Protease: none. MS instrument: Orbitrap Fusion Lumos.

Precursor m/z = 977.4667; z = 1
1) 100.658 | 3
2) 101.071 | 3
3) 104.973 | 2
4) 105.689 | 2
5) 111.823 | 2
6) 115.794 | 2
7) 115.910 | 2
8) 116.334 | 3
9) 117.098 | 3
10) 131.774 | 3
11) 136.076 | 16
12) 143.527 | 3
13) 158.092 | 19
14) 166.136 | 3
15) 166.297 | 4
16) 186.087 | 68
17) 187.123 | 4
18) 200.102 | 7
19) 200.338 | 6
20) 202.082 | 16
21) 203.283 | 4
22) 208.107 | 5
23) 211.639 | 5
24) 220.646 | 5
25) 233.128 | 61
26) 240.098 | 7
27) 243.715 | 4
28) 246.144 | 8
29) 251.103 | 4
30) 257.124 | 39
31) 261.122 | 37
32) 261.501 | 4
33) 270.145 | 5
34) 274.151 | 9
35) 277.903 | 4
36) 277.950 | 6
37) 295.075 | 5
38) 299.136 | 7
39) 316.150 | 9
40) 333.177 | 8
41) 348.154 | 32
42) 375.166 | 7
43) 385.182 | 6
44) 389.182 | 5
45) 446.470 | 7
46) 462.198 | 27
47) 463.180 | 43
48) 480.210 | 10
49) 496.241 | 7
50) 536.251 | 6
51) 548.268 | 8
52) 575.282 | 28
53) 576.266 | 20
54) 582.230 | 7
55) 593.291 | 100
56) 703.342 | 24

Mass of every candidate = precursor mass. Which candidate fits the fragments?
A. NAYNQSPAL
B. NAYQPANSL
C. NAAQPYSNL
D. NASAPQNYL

Final answer: C, NAAQPYSNL. b and y ions that find a matching peak: 1 for A, 2 for B, 7 for C and 1 for D.

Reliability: very high, 99%
Annotated peaks:
101.071	immonium Q
136.076	immonium Y
158.092	a2+
186.087	b2+
200.102	internal AQ
202.082	internal SN
233.128	internal PY-CO
246.144	y2+
251.103	internal YS
257.124	b3+
261.122	internal PY
333.177	y3+
348.154	internal PYS
385.182	b4+
389.182	internal QPY
462.198	internal PYSN
496.241	y4+
575.282	y5-H2O+
576.266	y5-NH3+
593.291	y5+
703.342	y6-H2O+